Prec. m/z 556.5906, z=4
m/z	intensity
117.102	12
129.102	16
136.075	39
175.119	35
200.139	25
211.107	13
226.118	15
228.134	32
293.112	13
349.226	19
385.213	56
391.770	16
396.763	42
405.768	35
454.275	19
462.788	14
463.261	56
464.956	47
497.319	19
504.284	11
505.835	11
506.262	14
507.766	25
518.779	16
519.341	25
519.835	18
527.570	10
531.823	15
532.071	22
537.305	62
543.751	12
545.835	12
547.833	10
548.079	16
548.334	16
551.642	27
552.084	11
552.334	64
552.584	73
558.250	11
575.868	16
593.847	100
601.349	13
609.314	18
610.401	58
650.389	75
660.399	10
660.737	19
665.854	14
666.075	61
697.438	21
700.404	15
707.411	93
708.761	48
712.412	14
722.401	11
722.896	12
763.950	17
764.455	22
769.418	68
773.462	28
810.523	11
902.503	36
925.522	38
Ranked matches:
1. VQKRGKINLIGRLQLTTER | 0.99
Modified residues: none
Chemical formula: C96H175N33O27
Theoretical neutral mass: 2222.3335 Da
Bond coverage: 9 of 18
From protein: Cullin-5 (CUL5, Q93034)
Observed mass: 2222.333 Da
Stretches of unproven order: K3-G5, G11-E18
Ion assignments:
y1+: 175.119
a2+: 200.139
b2-NH3+: 211.107
b2+: 228.134
b6++: 349.226
b7-H2O++: 396.763
b7++: 405.768
b8-NH3++: 454.275
b8++: 462.788
y18++++: 531.823
y18++++ 13C: 532.071
y9++: 537.305
p-H2O++++: 552.084
y14+++: 552.334
b10++: 575.868
y10++: 593.847
y11++: 650.389
y17+++: 666.075
b6+: 697.438
y12++: 707.411
y18+++: 708.761
y13++: 763.950
y13++ 13C: 764.455
b7+: 810.523

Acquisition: The sample was taken from Homo sapiens. The digestion used trypsin. Fragmentation = HCD.